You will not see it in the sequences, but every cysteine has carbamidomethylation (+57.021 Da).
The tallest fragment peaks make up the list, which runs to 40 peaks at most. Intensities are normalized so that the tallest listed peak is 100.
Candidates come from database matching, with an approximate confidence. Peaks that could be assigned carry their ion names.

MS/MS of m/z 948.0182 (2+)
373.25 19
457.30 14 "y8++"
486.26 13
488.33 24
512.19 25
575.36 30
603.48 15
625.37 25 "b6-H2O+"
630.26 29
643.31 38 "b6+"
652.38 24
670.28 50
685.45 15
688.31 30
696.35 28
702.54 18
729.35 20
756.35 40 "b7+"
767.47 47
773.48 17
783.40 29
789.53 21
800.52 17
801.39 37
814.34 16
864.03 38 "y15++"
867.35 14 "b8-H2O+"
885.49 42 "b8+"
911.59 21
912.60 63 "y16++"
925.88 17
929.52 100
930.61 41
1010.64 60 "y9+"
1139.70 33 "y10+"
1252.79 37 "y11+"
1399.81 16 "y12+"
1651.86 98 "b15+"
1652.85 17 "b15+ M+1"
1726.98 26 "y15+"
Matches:
* APPETFIEPNKINTVPK | near certain, 99%
Modifications: none; Elemental formula: C87H139N21O26; Monoisotopic mass: 1894.0200 Da; Precursor error: +1.0 ppm; Matched intensity: 44%; Cleavages seen: 8 of 16; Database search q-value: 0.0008; Organism: Staphylococcus aureus; Measured neutral mass: 1894.022 Da

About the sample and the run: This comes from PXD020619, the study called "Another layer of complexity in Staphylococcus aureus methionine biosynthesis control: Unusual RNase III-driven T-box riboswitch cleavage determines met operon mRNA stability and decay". The sample was sourced from Staphylococcus aureus subsp. aureus str. Newman. Recorded for this sample: strain: Newman; material: cells; medium: chemically defined medium without methionine; treatment: methionine addition after methionine deprivation; dose: 10 mM methionine. Digestion was done with trypsin. Low-resolution MS/MS; allow 0.5 m/z on fragment masses.